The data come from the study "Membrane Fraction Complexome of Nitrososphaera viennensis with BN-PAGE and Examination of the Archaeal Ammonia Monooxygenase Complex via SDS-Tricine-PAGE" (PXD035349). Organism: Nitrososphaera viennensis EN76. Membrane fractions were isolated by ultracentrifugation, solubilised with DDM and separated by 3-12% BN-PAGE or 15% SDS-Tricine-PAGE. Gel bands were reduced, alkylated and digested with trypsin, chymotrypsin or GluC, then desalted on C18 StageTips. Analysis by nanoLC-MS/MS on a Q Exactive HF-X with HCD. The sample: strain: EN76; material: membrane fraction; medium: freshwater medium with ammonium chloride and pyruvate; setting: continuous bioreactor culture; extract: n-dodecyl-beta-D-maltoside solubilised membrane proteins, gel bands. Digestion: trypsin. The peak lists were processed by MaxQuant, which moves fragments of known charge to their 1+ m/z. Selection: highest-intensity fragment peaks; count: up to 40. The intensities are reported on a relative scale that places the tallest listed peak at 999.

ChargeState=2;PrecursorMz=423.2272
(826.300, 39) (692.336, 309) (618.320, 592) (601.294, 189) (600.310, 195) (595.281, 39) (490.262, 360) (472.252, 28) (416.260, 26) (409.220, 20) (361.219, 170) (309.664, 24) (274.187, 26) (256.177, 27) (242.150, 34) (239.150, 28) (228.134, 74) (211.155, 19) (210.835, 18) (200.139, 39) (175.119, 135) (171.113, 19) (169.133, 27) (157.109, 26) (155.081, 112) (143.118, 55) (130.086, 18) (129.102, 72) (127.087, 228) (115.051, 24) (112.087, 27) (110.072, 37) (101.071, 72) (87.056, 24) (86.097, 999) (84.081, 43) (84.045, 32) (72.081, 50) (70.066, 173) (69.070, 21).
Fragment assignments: [(175.119, "y1"), (274.187, "y2"), (361.219, "y3"), (490.262, "y4"), (618.320, "y5"), (309.664, "y5^2"), (115.051, "b2"), (228.134, "b3"), (157.109, "y1-H2O"), (256.177, "y2-H2O"), (472.252, "y4-H2O"), (600.310, "y5-H2O"), (601.294, "y5-NH3"), (87.056, "a2"), (200.139, "a3"), (143.118, "int(GI-CO)"), (171.113, "int(GI)"), (242.150, "int(IQ)"), (72.081, "imm. V"), (84.045, "imm. E-H2O"), (86.097, "imm. L/I"), (101.071, "imm. Q"), (112.087, "imm. R-NH3")]
Likeliest peptide: GGIQESVR
Conf.: almost certain
Monoisotopic mass: 844.4403 Da | Precursor mass error: -0.5 ppm | Matched intensity: 72% | Cleavages seen: 6 of 7 | Source protein: Peptide/opine/nickel ABC uptake transporter, substrate-binding protein (NVIE_016160, A0A060HK31) | Protein's organism: Nitrososphaera viennensis | Observed mass: 844.440 Da | Stretches of unproven order: none